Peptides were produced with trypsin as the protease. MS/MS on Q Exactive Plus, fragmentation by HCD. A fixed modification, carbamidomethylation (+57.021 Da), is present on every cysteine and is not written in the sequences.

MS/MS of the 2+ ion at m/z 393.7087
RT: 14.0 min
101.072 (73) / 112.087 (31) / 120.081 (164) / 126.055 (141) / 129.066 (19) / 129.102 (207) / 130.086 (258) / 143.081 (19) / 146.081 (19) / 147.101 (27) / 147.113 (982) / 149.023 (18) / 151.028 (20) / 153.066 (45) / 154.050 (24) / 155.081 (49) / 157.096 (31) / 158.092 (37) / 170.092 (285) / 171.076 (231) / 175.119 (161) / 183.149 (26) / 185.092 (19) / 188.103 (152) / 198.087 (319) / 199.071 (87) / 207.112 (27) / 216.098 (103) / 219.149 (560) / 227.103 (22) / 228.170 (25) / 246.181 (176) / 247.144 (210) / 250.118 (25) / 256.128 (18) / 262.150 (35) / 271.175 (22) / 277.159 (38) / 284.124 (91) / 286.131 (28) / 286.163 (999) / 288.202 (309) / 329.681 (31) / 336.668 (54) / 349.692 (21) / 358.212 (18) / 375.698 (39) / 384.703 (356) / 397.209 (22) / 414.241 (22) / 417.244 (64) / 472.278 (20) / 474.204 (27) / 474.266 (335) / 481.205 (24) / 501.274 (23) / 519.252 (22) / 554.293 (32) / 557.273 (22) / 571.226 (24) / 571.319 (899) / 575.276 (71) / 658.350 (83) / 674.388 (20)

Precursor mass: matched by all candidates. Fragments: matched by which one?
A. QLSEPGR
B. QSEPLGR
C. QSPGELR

The answer is C, QSPGELR.

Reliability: 99%
Matched peaks:
mz,ion
175.119,y1
288.202,y2
417.244,y3
474.266,y4
571.319,y5
286.163,y5++
658.350,y6
329.681,y6++
216.098,b2
158.092,y1-NH3
271.175,y2-NH3
554.293,y5-NH3
277.159,y5-H2O++
198.087,b2-H2O
199.071,b2-NH3
481.205,b5-H2O
101.072,a1
188.103,a2
384.703,precursor-H2O++
155.081,int. PG
157.096,int. SP-CO
185.092,int. SP
284.124,int. PGE
397.209,int. PGEL
112.087,Imm-R-NH3